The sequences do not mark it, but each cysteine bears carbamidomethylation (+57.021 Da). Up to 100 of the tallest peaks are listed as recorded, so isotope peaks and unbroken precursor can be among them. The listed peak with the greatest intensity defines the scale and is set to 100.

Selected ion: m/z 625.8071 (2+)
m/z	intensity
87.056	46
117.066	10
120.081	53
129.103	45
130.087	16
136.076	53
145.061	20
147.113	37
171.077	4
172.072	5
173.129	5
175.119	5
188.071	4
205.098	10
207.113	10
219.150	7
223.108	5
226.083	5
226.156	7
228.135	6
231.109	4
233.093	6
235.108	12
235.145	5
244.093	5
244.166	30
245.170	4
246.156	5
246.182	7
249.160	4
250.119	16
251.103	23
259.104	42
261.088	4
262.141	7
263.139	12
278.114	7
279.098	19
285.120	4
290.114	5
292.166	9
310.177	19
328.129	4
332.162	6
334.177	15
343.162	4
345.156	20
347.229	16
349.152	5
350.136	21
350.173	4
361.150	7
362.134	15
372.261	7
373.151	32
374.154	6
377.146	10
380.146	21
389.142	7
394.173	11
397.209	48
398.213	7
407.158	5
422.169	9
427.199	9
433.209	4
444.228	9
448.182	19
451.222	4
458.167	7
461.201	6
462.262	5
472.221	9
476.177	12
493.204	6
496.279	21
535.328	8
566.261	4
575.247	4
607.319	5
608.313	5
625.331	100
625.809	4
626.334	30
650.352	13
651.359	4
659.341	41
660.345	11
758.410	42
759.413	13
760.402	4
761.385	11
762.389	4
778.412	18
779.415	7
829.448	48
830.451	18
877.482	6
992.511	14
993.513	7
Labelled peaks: 147.113 = y1 +K, 310.177 = y2 +Y, 397.209 = y3 +S, 496.279 = y4 +V, 659.341 = y5 +Y, 758.410 = y6 +V, 829.448 = y7 +A, 992.511 = y8 +Y, 145.061 = b2 +SG, 259.104 = b3 +N, 422.169 = b4 +Y, 493.204 = b5 +A, 129.103 = y1-18, 130.087 = y1-17, 292.166 = y2-18, 476.177 = b5-17, 575.247 = b6-17, 117.066 = a2, 231.109 = a3, 394.173 = a4, 625.809 = precursor^2, 332.162 = int YVS-18, 334.177 = int YAV, 349.152 = int NYA, 350.173 = int YVS, 87.056 = imm(N), 136.076 = imm(Y), 398.213 = y3 M+1, 660.345 = y5 M+1, 759.413 = y6 M+1, 830.451 = y7 M+1, 993.513 = y8 M+1
Peptide: SGNYAVYVSYK, near certain, 99%
Modifications: none
Chemical formula: C58H83N13O18
Calculated mass: 1249.5979 Da
Share of listed intensity explained: 46%
Cleavages seen: 9 of 10
From protein: Fibronectin type III domain protein (PBR_2610, D8DYW5)
Location: 373-383
Neutral mass: 1249.600 Da

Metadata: The material is from Segatella baroniae B14. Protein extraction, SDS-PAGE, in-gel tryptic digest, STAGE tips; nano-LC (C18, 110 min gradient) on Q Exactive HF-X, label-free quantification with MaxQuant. Sample details: strain: B14; material: cells; medium: M2-B. Proteolytic enzyme: trypsin. Fragmentation by HCD.